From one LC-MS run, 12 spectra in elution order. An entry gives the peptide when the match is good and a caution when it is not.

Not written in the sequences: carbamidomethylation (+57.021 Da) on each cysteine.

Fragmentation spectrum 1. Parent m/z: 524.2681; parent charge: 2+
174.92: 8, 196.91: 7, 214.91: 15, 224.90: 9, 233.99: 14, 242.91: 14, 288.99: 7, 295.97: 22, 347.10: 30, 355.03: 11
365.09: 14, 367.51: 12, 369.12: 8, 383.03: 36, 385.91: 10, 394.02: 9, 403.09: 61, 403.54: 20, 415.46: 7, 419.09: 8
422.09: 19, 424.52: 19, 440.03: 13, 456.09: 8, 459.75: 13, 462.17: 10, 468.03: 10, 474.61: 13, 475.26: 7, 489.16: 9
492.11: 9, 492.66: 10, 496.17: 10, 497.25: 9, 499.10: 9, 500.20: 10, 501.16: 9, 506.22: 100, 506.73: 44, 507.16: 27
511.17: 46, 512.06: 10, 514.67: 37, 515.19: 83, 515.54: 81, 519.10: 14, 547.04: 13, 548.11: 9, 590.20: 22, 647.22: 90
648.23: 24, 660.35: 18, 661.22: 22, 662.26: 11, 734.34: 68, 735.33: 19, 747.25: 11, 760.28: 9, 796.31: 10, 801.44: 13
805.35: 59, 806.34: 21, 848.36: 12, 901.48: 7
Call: EIASGAGDLSK (99%)
Mods: none
Cleavages seen: 9 of 10
Residues whose order the peaks leave open: S10-K11
Marked peaks: 233.99 = y2 | 242.91 = b2 | 347.10 = y3 | 383.03 = b4-H2O | 403.09 = y9^2 | 440.03 = b5-H2O | 459.75 = y10^2 | 462.17 = y4 | 511.17 = b6-H2O | 512.06 = b6-H2O isotope | 515.19 = precursor-H2O^2 | 519.10 = y5 | 590.20 = y6 | 647.22 = y7 | 648.23 = y7 isotope | 734.34 = y8 | 735.33 = y8 isotope | 796.31 = b9-H2O | 805.35 = y9 | 806.34 = y9 isotope

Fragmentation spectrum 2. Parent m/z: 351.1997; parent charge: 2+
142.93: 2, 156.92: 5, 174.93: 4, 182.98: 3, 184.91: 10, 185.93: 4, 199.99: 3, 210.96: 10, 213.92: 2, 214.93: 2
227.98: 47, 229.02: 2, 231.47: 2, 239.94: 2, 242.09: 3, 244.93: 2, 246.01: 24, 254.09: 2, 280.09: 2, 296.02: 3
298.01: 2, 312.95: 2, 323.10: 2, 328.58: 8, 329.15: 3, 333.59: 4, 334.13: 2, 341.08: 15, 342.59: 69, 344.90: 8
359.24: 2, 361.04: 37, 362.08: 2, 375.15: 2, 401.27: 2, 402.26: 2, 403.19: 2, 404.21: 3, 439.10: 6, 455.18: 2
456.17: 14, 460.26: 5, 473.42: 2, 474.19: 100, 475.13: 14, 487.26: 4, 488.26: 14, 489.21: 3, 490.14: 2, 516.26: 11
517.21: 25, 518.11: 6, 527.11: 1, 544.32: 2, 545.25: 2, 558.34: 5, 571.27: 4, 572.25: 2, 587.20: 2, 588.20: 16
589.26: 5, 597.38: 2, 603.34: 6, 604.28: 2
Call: GGIIDAR (40%) or ALGVDAR (40%) or LAGVEGR (5%) or none of these (15%)
Marked peaks (first sequence): 174.93 = y1 | 199.99 = a3 | 210.96 = b3-NH3 | 227.98 = b3 | 246.01 = y2 | 341.08 = b4 | 361.04 = y3 | 362.08 = y3 isotope | 456.17 = b5 | 474.19 = y4 | 475.13 = y4 isotope

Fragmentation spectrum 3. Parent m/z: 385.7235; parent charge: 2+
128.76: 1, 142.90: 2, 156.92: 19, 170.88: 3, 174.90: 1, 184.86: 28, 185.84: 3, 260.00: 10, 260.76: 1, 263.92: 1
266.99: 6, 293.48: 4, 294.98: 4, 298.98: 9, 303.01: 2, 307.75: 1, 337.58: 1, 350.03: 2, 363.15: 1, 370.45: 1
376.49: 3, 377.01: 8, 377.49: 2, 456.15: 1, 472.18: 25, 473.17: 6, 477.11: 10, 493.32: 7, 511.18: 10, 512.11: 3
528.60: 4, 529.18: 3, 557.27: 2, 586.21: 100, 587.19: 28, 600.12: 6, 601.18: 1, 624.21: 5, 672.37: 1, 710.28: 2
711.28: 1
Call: no confident match

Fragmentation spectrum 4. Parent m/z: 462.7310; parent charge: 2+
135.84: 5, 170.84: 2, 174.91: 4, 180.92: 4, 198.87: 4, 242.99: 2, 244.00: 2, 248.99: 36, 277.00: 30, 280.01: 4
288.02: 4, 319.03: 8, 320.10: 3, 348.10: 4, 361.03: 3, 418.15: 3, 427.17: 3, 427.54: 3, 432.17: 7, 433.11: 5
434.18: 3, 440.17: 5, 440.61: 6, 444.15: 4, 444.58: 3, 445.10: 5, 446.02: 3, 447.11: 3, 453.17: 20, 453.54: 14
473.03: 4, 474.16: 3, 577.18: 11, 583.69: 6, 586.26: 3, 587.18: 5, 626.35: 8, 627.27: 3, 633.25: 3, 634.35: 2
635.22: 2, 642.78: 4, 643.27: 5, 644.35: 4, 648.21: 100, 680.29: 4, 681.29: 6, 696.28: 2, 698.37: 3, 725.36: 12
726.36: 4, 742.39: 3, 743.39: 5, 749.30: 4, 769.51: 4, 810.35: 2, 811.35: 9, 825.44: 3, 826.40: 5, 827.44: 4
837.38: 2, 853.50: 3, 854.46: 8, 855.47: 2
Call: LYADTWR (65%) or none of these (35%)
Marked peaks: 174.91 = y1 | 248.99 = a2 | 277.00 = b2 | 348.10 = b3 | 361.03 = y2 | 444.15 = y3-H2O | 453.54 = precursor-H2O^2 | 577.18 = y4 | 648.21 = y5 | 811.35 = y6

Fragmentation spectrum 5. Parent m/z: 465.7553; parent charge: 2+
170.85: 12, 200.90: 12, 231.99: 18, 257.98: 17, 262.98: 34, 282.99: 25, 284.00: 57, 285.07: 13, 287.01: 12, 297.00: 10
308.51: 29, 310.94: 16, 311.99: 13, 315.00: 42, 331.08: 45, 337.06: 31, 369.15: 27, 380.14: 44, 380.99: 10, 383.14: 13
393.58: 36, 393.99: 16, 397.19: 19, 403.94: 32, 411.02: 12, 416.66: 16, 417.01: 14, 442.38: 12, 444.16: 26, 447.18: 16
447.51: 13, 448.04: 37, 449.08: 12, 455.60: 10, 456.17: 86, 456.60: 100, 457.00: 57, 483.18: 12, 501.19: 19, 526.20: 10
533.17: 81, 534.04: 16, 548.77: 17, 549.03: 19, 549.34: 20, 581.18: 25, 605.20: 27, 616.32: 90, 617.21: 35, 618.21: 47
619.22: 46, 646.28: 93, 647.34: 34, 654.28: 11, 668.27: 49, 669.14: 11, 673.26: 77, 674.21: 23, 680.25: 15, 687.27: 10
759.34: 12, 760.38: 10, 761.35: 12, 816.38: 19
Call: unknown

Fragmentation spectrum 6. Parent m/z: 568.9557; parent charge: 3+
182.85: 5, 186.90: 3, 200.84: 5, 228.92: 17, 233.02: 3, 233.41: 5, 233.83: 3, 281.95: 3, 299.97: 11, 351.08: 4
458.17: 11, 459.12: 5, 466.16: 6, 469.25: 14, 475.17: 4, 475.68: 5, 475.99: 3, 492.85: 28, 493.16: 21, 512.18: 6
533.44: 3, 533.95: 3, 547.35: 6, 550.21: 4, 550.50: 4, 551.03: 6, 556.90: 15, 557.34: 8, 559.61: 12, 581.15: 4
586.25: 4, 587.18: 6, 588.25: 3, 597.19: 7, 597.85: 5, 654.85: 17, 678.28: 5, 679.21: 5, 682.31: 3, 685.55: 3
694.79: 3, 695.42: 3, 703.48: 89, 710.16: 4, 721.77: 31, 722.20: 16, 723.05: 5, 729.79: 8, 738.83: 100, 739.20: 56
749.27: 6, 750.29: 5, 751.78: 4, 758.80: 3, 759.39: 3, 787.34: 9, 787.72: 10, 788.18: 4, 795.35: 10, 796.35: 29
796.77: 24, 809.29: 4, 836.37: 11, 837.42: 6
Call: LDAPDGITLVEDGPHR (80%) or LDAPDSIALVEDGPHR (20%)
Marked peaks (first sequence): 228.92 = b2 | 299.97 = b3 | 466.16 = y4 | 469.25 = y13^3 | 492.85 = y14^3 | 581.15 = y5 | 597.19 = y11^2 | 654.85 = y12^2 | 682.31 = b7 | 703.48 = y13^2 | 710.16 = y6 | 738.83 = y14^2 | 787.34 = y15-H2O^2 | 796.35 = y15^2 | 809.29 = y7

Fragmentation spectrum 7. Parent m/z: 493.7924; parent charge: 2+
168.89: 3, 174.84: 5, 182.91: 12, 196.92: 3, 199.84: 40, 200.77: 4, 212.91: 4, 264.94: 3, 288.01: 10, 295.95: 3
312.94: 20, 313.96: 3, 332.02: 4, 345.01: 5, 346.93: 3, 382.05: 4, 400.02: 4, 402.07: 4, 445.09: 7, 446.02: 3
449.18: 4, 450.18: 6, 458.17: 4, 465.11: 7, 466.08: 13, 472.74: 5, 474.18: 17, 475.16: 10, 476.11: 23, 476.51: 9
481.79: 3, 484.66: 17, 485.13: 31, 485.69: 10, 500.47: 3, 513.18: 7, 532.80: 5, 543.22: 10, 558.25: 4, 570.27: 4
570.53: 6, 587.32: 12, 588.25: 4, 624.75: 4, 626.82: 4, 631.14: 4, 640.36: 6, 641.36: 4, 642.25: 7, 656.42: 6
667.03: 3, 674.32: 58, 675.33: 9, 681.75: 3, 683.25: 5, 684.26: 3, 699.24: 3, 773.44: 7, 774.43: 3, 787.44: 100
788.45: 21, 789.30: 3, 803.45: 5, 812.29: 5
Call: AQLSLWLR (98%)
Mods: none
Cleavages seen: 6 of 7
Residues whose order the peaks leave open: A1-Q2
Marked peaks: 182.91 = b2-NH3 | 199.84 = b2 | 288.01 = y2 | 312.94 = b3 | 382.05 = b4-H2O | 400.02 = b4 | 474.18 = y3 | 484.66 = precursor-H2O^2 | 513.18 = b5 | 570.27 = y4-NH3 | 587.32 = y4 | 588.25 = y4 isotope | 674.32 = y5 | 675.33 = y5 isotope | 699.24 = b6 | 787.44 = y6 | 788.45 = y6 isotope | 812.29 = b7

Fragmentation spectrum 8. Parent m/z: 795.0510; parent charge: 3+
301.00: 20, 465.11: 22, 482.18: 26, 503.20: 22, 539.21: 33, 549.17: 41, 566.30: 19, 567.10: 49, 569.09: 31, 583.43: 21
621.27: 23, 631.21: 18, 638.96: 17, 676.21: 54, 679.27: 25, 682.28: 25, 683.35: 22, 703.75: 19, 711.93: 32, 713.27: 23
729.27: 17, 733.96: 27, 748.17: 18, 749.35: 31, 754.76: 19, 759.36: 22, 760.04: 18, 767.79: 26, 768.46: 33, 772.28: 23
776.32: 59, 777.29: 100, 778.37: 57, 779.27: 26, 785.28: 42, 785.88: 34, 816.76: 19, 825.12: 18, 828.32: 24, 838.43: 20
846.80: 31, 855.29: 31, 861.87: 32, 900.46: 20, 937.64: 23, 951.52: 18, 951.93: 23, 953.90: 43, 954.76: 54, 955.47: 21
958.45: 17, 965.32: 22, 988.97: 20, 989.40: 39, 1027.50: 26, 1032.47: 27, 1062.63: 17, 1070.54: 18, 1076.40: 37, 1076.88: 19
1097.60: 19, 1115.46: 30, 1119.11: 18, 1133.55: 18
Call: no peptide assigned

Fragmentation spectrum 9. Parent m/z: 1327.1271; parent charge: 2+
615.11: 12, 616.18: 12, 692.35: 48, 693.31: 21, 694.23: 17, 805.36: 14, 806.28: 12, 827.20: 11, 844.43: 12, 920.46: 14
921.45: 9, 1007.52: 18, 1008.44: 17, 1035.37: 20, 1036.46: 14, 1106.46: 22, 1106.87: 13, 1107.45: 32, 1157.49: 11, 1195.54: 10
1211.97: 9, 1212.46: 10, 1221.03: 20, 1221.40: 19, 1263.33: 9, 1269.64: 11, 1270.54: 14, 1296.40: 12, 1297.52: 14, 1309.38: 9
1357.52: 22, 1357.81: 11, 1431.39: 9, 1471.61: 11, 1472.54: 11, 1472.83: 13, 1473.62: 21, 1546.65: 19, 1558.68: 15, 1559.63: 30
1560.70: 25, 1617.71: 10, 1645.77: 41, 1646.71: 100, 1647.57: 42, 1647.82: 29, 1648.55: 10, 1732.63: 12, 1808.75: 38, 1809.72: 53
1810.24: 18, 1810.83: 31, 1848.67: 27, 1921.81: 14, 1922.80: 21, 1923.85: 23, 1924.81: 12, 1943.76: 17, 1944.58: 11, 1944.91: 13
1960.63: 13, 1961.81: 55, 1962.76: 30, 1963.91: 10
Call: unknown

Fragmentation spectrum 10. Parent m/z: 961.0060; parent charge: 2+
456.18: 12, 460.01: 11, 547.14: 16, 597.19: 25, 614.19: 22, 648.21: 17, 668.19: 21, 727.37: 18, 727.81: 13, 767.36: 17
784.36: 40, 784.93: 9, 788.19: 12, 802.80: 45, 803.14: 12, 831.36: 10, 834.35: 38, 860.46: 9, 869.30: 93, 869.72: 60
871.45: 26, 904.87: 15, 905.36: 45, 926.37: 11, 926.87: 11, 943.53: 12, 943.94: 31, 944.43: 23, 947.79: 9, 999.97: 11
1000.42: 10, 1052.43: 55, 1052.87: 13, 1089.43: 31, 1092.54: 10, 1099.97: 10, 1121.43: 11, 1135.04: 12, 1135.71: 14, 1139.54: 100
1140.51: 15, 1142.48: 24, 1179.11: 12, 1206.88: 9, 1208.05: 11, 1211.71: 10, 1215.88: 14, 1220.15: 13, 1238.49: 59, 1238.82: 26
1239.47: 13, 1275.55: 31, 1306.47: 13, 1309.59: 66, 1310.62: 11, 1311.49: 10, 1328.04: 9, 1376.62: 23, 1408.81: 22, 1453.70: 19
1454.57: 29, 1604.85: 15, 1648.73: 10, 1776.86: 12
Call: no reliable match

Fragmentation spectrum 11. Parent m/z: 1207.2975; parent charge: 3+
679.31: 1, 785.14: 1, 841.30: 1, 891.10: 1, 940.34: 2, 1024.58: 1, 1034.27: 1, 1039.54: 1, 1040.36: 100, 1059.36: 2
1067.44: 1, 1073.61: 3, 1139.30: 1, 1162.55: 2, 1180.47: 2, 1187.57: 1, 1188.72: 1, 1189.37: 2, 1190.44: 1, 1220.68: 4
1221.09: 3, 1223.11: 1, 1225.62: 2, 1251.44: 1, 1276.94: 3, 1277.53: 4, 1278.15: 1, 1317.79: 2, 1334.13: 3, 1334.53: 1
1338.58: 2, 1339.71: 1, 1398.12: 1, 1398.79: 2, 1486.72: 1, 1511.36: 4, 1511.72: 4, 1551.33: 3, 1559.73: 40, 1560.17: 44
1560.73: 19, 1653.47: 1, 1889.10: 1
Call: ISDSVPPEEIIPLLNDYSEAVITAIHESGGNVLK (90%)
Mods: none
Cleavages seen: 7 of 33
Residues whose order the peaks leave open: I1-V5, P7-E9, L13-I22, T23-K34
Marked peaks: 1040.36 = y29^3 | 1067.44 = b10 | 1220.68 = y23^2 | 1225.62 = y12 | 1276.94 = y24^2 | 1277.53 = b12 | 1334.13 = y25^2 | 1511.36 = y28^2 | 1560.17 = y29^2

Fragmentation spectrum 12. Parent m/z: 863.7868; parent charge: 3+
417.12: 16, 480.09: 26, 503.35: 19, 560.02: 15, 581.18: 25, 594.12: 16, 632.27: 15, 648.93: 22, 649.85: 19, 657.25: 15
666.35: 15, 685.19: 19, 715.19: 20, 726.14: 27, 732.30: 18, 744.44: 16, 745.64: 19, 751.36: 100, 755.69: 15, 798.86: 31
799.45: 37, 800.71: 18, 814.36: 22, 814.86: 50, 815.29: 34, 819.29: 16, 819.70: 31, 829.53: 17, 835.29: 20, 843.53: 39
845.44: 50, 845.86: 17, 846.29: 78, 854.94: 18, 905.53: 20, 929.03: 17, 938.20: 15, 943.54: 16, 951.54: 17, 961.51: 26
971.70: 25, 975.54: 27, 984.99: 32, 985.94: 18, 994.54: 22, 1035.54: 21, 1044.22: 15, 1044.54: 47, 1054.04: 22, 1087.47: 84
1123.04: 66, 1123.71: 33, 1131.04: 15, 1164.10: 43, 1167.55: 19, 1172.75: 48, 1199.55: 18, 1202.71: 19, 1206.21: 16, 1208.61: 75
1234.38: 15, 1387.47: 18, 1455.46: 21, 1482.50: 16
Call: DRDGFVIAEGAATLVLESLESAVAR (90%)
Mods: none
Cleavages seen: 9 of 24
Residues whose order the peaks leave open: D1-A12, T13-L16, E17-S18
Marked peaks: 503.35 = y5 | 632.27 = y6 | 745.64 = y7 | 814.86 = b16^2 | 943.54 = y9-H2O | 961.51 = y9 | 975.54 = a9 | 1044.22 = b20^2 | 1087.47 = b21^2 | 1123.04 = b22^2 | 1172.75 = b23^2 | 1202.71 = b12 | 1208.61 = b24^2

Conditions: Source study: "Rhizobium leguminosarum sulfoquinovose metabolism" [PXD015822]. The sample was sourced from Rhizobium cf. leguminosarum. The proteins had been digested by trypsin. Instrument used: LTQ Orbitrap Elite. Fragmentation used: CID. Fragment m/z values are accurate only to about 0.5.